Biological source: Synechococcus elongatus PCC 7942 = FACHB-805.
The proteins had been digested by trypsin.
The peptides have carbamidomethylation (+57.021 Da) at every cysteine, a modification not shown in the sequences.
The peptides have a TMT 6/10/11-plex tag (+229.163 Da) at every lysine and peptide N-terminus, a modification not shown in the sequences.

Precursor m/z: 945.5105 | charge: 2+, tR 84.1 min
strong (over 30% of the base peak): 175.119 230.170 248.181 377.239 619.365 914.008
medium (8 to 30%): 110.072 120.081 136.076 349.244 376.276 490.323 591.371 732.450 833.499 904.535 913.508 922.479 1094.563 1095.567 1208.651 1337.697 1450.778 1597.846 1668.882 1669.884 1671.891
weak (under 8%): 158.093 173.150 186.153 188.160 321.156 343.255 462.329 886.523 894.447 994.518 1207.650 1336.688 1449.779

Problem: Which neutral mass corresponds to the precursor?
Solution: Computed: 1889.006 Da. Method: (m/z − 1.00728) × 2.

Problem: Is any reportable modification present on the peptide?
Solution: Yes, list oxidation on M8.

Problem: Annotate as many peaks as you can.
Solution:
m/z 175.12: y1 +R
m/z 377.24: b1 +F
m/z 490.32: b2 +L
m/z 619.37: b3 +E
m/z 732.45: b4 +I
m/z 833.50: b5 +T
m/z 904.54: b6 +A
m/z 158.09: y1-NH3
m/z 321.16: y2-NH3
m/z 922.48: y8-CH4SO
m/z 1094.56: y10-CH4SO
m/z 1207.65: y11-CH4SO
m/z 1336.69: y12-CH4SO
m/z 1449.78: y13-CH4SO
m/z 886.52: b6-H2O
m/z 349.24: a1
m/z 462.33: a2
m/z 591.37: a3
m/z 913.51: precursor-CH4SO²⁺
m/z 120.08: imm(F)
m/z 136.08: imm(Y)
m/z 230.17: intact tag
m/z 1095.57: y10-CH4SO M+1
m/z 1208.65: y11-CH4SO M+1

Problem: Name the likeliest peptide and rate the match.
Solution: FLEITAPM[+15.9949]VGTFYR
Match probability: 0.99

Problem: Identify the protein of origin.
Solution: Biotin carboxyl carrier protein of acetyl-CoA carboxylase (accB, Q54761), residues 80 to 93.

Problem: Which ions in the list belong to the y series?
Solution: y1.

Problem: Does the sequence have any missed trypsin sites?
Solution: Missed cleavages: none.

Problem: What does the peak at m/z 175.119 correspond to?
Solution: m/z 175.119 represents y1, namely the last residue (R), charge 1+.